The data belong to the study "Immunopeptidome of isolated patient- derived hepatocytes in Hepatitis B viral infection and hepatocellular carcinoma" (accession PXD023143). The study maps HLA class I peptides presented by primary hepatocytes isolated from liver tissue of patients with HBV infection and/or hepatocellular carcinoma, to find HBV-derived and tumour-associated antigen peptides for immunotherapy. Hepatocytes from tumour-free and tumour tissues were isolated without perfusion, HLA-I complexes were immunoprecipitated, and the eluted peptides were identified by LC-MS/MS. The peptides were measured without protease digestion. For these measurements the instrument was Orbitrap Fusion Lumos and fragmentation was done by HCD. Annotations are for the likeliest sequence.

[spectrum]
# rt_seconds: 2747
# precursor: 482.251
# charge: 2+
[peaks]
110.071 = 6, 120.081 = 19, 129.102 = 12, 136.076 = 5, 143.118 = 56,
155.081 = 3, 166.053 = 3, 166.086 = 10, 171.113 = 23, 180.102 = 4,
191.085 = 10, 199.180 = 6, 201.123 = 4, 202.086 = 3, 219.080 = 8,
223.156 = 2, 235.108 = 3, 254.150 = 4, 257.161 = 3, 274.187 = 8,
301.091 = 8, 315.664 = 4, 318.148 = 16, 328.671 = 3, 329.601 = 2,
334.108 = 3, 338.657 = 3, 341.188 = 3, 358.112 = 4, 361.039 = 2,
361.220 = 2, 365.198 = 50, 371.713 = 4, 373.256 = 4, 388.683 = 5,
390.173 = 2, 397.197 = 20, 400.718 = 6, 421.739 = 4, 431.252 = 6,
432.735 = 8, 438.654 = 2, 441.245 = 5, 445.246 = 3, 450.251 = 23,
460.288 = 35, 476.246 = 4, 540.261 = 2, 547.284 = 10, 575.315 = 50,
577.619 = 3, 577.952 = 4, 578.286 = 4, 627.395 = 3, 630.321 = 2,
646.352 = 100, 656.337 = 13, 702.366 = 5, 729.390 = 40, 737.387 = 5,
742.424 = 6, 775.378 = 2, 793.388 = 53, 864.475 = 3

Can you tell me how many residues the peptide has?
It contains 9 residues.

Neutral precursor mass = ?
(m/z − 1.00728) × 2 = 962.487 Da.

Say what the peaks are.
143.118 = a2; 171.113 = b2; 191.085 = M[Oxidation]A-CO internal; 219.080 = M[Oxidation]A internal; 254.150 = b3-CH4SO; 257.161 = y2-NH3; 274.187 = y2; 318.148 = b3; 334.108 = M[Oxidation]AD internal; 365.198 = y7-CH4SO++; 373.256 = y3; 388.683 = y7-NH3++; 397.197 = y7++; 450.251 = parent-CH4SO++; 460.288 = y4; 575.315 = y5; 646.352 = y6; 729.390 = y7-CH4SO; 775.378 = y7-H2O; 793.388 = y7

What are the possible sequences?
GLM[Oxidation]ADSVRV
Match probability: 99%

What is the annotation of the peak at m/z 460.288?
Ion y4 is the peak at m/z 460.288: the last 4 residues (SVRV), charge 1+.

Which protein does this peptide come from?
Cytochrome P450 4A11 (CYP4A11, Q02928), residues 160 to 168; the same sequence is also encoded elsewhere (other genes: 1).